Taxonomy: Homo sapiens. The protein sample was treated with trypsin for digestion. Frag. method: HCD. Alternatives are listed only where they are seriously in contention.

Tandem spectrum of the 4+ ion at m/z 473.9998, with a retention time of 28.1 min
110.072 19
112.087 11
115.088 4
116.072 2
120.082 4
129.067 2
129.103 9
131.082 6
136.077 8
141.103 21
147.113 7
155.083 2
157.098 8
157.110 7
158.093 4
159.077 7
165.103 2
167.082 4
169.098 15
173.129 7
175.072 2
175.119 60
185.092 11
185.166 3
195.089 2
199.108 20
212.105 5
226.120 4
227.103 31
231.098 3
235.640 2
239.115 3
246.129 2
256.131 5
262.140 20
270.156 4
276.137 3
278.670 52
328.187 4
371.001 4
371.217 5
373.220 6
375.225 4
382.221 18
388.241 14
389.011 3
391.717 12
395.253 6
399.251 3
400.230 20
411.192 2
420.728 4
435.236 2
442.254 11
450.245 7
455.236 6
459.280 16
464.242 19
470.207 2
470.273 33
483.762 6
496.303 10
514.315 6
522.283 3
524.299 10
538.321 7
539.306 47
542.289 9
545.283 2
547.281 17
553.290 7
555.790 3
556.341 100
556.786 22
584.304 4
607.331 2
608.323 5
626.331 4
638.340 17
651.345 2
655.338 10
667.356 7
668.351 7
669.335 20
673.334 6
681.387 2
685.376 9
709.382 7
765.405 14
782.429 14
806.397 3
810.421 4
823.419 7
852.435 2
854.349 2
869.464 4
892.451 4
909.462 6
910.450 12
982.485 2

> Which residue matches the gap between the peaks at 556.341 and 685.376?
Subtraction gives 129.035, which matches the residue mass of glutamate (E) (129.043).

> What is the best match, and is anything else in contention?
  RRVENAGGSPSPEPAGRR | 99%

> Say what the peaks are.
y5 556.341; y1 175.119; y5++ 278.670; y5-NH3 539.306; internal-PE 227.103; internal-PA-CO 141.103; b13++ 669.335; internal-PE-CO 199.108; b9++ 464.242; internal-PAGR 382.221; b11-H2O++ 547.281; b5-NH3 638.340; y4 459.280; internal-PA 169.098; y7 782.429; y3 388.241; b7-H2O 765.405; y7++ 391.717; b9-NH3 910.450; y4-NH3 442.254; internal-SP 185.092; Imm-R-NH3 112.087; b4-NH3 524.299; y6 685.376; internal-SP-CO 157.098; y6-NH3 668.351; b8-NH3 823.419; b2++ 157.110; y6-H2O 667.356; b6-NH3 709.382; b9-H2O 909.462; y9++ 483.762; b9-H2O++ 455.236; b3-NH3 395.253; y3-NH3 371.217; y1-NH3 158.093; y12++ 584.304; b8++ 420.728; internal-SP-H2O 167.082; y5-NH3++ 270.156; b5++ 328.187; y8 869.464; internal-PAG 226.120; y11++ 555.790; internal-AG 129.067; y8-NH3 852.435; internal-PSPE 411.192; y8++ 435.236

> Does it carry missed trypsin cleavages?
3: after R1, R2 and R17.

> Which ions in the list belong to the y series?
y1, y3, y4, y5, y6, y7, y8, y9, y11 and y12.

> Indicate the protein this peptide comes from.
Radical S-adenosyl methionine domain-containing protein 1, mitochondrial (RSAD1, Q9HA92), residues 22 to 39.